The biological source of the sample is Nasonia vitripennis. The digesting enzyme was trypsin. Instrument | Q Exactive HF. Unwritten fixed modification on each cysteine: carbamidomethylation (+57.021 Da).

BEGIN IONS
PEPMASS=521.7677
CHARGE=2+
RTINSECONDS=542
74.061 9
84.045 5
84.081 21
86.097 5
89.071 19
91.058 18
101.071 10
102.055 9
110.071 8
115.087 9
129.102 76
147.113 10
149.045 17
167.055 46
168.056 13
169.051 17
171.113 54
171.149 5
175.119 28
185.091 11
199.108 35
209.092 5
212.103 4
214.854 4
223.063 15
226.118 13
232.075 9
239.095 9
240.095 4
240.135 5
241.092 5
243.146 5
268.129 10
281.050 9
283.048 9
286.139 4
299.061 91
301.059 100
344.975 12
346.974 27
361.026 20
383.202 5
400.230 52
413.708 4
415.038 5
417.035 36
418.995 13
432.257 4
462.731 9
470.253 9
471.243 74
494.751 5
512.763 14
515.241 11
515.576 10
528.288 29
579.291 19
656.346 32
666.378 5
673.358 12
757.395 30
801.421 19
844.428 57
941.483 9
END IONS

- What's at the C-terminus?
  Arginine, R.

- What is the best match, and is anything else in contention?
  TPSTQQPQR (very strong, 99%)

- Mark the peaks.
  m/z 74.061: a1
m/z 84.045: Imm-Q-NH3
m/z 101.071: Imm-Q
m/z 171.113: a2
m/z 175.119: y1
m/z 199.108: b2
m/z 268.129: b3-H2O
m/z 286.139: b3
m/z 383.202: y3-NH3
m/z 400.230: y3
m/z 413.708: y7-H2O++
m/z 462.731: y8-NH3++
m/z 471.243: y8++
m/z 512.763: p-H2O++
m/z 515.241: b5
m/z 528.288: y4
m/z 656.346: y5
m/z 757.395: y6
m/z 844.428: y7
m/z 941.483: y8